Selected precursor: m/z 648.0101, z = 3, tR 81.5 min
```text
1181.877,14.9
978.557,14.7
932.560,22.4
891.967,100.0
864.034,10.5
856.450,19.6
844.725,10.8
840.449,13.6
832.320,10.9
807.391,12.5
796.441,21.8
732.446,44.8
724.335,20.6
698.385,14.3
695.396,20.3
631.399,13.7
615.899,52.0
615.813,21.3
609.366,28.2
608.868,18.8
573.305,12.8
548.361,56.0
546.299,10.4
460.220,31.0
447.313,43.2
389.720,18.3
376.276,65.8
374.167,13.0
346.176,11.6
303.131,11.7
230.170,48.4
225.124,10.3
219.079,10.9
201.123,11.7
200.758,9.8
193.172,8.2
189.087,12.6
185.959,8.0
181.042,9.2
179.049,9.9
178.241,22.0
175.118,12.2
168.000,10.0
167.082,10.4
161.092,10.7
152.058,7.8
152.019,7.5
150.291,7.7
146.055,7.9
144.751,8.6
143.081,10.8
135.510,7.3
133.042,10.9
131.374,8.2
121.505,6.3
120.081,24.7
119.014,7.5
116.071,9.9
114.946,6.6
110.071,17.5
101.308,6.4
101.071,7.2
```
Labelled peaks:
* 376.276 = y1
* 447.313 = y2
* 548.361 = y3
* 695.396 = y4
* 796.441 = y5
* 189.087 = b2
* 303.131 = b4
* 374.167 = b5
* 631.399 = y4-CH4SO
* 732.446 = y5-CH4SO
* 389.720 = y5-H2O++
* 932.560 = y7-CH4SO
* 978.557 = y7-H2O
* 840.449 = y14-NH3++
* 161.092 = a2
* 346.176 = int PTF
* 460.220 = int PTFN
* 573.305 = int PTFNI
* 120.081 = F immonium
* 230.170 = whole tag
Hits:
1. STGGAPTFNITVTM[Oxidation]TAK[TMT6plex]: 0.99
Formula: C81[13C]4H141N20[15N]O28S | Precursor mass error: +0.2 ppm | Backbone bonds with an ion: 8 of 16 | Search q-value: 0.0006 | From protein: Profilin (PFN1, A0ABI7ZTY4) | Taxon: Felis catus | Measured neutral mass: 1941.008 Da

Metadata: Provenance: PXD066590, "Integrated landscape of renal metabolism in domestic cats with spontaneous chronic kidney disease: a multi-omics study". Derived from Felis catus. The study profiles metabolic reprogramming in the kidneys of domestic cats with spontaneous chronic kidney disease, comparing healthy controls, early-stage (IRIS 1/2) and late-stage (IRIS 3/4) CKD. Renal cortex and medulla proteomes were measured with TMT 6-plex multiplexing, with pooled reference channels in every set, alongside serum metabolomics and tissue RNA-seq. Sample conditions: material: kidney medulla. Proteolysis was carried out with trypsin. Run on Orbitrap Fusion Lumos.